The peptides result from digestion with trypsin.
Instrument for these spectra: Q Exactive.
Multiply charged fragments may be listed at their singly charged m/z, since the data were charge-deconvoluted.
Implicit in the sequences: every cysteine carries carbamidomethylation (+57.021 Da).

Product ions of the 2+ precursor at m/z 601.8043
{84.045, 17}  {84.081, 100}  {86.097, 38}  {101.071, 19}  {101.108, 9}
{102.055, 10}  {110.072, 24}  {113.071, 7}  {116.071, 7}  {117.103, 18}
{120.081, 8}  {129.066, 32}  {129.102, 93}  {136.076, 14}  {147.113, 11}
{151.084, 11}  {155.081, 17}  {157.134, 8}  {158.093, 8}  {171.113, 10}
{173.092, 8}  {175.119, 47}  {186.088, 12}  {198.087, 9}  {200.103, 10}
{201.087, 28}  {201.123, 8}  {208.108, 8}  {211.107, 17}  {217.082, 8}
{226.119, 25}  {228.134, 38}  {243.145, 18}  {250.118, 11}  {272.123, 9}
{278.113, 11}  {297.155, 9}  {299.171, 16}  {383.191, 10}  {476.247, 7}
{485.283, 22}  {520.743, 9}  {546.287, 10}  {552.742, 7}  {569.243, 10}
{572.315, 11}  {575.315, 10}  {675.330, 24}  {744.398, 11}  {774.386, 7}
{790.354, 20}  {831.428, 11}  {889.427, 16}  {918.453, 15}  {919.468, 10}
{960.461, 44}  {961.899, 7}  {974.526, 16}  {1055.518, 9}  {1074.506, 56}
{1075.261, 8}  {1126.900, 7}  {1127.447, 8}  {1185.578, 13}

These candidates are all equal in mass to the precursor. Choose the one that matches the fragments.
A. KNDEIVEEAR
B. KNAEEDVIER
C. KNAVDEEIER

Candidate C, KNAVDEEIER.

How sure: 0.99
Interpreted peaks: 84.045 -> imm. E-H2O | 84.081 -> imm. K-NH3 | 86.097 -> imm. L/I | 101.108 -> a1 | 102.055 -> imm. E | 158.093 -> y1-NH3 | 175.119 -> y1 | 226.119 -> b2-NH3 | 243.145 -> b2 | 297.155 -> b3-NH3 | 546.287 -> y4 | 675.330 -> y5 | 790.354 -> y6 | 889.427 -> y7 | 960.461 -> y8 | 1074.506 -> y9